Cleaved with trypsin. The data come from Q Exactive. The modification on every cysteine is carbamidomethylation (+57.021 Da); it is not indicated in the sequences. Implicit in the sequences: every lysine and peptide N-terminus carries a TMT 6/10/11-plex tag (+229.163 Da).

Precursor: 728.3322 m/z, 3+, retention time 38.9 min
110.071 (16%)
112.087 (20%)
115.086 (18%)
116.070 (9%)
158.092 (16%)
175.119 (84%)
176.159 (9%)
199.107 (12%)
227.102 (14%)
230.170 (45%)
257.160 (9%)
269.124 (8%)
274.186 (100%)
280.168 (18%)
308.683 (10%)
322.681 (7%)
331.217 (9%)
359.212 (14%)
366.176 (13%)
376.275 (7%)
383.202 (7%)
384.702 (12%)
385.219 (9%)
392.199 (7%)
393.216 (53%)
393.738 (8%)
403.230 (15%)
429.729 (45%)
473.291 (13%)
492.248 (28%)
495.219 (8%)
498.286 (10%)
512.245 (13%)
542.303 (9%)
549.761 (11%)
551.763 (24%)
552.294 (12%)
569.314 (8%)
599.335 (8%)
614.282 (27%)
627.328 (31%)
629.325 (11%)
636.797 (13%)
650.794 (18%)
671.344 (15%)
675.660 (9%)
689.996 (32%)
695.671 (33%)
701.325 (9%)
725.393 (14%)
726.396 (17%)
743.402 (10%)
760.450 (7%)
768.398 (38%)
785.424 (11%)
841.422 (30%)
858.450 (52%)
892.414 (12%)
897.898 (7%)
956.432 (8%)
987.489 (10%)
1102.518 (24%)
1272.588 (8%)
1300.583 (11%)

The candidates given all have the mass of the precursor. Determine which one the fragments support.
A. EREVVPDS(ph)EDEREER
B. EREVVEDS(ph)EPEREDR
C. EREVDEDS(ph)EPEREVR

(C)

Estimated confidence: 99%
Fragment ions:
mz,ion
175.119,y1
274.186,y2
403.230,y3
280.168,y4 2+
785.424,y6
393.216,y6 2+
359.212,b1
322.681,b3 2+
858.450,b5
429.729,b5 2+
987.489,b6
1102.518,b7
551.763,b7 2+
158.092,y1-NH3
257.160,y2-NH3
385.219,y3-H2O
542.303,y4-NH3
671.344,y5-NH3
768.398,y6-NH3
384.702,y6-NH3 2+
492.248,y8-H3PO4 2+
549.761,y9-H3PO4 2+
614.282,y10-H3PO4 2+
498.286,b2-NH3
627.328,b3-NH3
726.396,b4-NH3
841.422,b5-NH3
1300.583,b9-H3PO4
650.794,b9-H3PO4 2+
331.217,a1
695.671,precursor-H3PO4 3+
199.107,internal EP-CO
227.102,internal EP
383.202,internal PER
512.245,internal EPER
112.087,immonium R-NH3
230.170,intact tag